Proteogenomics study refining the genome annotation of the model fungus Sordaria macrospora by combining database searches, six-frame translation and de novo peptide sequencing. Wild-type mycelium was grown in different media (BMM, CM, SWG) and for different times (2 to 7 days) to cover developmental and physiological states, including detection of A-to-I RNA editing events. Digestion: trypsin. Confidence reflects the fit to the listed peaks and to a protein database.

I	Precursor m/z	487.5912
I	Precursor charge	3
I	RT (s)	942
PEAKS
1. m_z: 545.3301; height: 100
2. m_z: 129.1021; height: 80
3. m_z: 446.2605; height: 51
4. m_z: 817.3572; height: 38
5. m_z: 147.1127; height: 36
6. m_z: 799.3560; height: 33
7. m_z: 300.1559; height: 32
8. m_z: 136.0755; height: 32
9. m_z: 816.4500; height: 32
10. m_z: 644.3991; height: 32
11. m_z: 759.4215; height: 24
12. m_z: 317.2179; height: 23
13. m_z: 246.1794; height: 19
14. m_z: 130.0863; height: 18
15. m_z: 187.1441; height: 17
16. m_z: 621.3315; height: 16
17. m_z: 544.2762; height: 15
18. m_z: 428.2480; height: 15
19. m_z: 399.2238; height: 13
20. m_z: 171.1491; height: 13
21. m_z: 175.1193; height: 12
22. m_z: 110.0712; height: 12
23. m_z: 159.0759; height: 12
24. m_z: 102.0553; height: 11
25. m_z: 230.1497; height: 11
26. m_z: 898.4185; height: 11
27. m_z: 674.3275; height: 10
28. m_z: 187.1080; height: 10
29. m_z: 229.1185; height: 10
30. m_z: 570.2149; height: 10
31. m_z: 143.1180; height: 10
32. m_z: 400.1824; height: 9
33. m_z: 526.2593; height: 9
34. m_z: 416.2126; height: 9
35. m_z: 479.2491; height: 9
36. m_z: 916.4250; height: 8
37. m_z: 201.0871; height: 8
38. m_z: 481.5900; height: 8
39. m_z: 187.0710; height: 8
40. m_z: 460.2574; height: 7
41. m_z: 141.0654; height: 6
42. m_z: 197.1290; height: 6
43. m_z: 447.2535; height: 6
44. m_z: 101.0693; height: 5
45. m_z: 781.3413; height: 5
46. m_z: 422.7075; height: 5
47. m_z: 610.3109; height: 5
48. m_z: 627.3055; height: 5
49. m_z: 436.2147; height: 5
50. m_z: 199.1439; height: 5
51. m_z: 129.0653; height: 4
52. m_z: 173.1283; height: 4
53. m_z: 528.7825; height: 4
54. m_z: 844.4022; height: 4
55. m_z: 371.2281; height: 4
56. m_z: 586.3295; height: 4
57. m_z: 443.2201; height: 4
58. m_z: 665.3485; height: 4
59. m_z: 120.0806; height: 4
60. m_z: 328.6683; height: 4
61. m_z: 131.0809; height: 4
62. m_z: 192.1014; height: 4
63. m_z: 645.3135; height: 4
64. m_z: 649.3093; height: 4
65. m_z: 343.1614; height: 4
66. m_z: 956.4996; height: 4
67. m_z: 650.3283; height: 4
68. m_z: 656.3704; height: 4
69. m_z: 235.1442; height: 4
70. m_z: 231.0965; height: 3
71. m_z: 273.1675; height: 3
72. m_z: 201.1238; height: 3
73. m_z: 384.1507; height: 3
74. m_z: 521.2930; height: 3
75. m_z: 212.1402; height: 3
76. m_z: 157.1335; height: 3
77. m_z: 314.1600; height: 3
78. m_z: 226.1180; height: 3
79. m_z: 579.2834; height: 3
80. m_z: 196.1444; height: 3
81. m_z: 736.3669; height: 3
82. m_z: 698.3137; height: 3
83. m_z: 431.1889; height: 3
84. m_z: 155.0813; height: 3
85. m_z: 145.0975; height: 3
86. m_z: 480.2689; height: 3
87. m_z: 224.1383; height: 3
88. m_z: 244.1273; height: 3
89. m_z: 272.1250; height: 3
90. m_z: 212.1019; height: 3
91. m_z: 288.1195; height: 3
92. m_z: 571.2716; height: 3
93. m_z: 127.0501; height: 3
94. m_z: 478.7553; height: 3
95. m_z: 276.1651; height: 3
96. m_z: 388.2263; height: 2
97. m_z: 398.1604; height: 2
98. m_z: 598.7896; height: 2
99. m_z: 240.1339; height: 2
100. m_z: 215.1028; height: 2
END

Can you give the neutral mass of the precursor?
Applying (m/z − 1.00728) × 3 yields 1459.752 Da.

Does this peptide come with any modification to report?
No, none.

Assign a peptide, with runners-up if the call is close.
1) TKGEAGTGDVVEAVK [99%]

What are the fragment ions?
147.1127: y1
246.1794: y2
317.2179: y3
446.2605: y4
545.3301: y5
273.1675: y5++
644.3991: y6
759.4215: y7
816.4500: y8
230.1497: b2
416.2126: b4
244.1273: b5++
544.2762: b6
645.3135: b7
817.3572: b9
916.4250: b10
129.1021: y1-H2O
130.0863: y1-NH3
428.2480: y4-H2O
956.4996: y10-H2O
478.7553: y10-H2O++
479.2491: y10-NH3++
579.2834: y12-NH3++
212.1402: b2-H2O
526.2593: b6-H2O
627.3055: b7-H2O
314.1600: b7-H2O++
343.1614: b8-NH3++
799.3560: b9-H2O
400.1824: b9-H2O++
898.4185: b10-H2O
649.3093: b14-NH3++
481.5900: precursor-H2O+++
101.0693: internal-AG-CO
129.0653: internal-AG
131.0809: internal-GT-CO
141.0654: internal-GT-H2O
159.0759: internal-GT
171.1491: internal-VV-CO
187.0710: internal-GE
187.1080: internal-DV-CO
199.1439: internal-VV
201.0871: internal-EA
201.1238: internal-VE-CO
215.1028: internal-DV
229.1185: internal-VE
272.1250: internal-GDV
300.1559: internal-VEA
399.2238: internal-VVEA
102.0553: immonium E

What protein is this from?
pyridoxal 5'-phosphate synthase (glutamine hydrolyzing) (SMACR_04671, A0A8S8ZUG5), residues 151 to 165.